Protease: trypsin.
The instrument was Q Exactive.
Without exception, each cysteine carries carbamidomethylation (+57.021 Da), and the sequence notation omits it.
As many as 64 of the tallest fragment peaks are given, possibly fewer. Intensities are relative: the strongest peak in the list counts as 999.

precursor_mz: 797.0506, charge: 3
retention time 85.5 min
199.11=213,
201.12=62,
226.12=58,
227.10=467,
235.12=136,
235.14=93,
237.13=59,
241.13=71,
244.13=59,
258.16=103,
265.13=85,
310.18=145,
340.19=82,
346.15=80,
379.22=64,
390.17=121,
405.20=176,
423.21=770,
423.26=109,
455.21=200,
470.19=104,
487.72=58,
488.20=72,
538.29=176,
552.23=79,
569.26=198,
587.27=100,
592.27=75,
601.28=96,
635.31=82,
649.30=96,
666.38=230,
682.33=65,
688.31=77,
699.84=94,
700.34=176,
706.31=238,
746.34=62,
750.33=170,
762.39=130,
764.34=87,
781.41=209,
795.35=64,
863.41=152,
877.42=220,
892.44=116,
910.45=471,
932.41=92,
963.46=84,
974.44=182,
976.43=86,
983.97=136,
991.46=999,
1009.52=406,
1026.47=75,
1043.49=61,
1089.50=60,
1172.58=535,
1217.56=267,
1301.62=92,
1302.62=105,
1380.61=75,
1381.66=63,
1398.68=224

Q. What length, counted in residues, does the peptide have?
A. Peptide length = 19 residues.

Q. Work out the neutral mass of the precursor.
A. Computed: 2388.130 Da. Method: (m/z − 1.00728) × 3.

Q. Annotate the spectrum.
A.
991.46  b8
423.21  b3
1172.58  y9
910.45  y7
227.10  int(PE)
1009.52  y8
1217.56  b10
666.38  y5
1398.68  y11
877.42  b7
199.11  int(PE-28)
781.41  y6
455.21  int(PEID)
569.26  int(PEIDN)
974.44  b8-17
405.20  b3-18
538.29  y4
310.18  y2
235.12  int(HP)
983.97  y16^2
762.39  b6
390.17  int(PEY)
892.44  y7-18
423.26  y3
1302.62  y10+i
258.16  a2
649.30  b5
699.84  y11^2
1301.62  y10
340.19  int(PEI)
1380.61  b11
488.20  int(EDKD)
1381.66  y11-17
1043.49  y17-18^2
244.13  int(DK)
237.13  int(VH)
487.72  b8-17^2

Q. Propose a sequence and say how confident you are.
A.
1. WVHPEIDNPEYVEDKDLYK (99%)

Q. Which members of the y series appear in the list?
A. y2, y3, y4, y5, y6, y7, y8, y9, y10, y11 and y16.

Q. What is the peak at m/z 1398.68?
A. At m/z 1398.68 the ion is y11, which denotes the last 11 residues (PEYVEDKDLYK), charge 1+.

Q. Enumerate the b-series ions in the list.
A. b3, b5, b6, b7, b8, b10 and b11.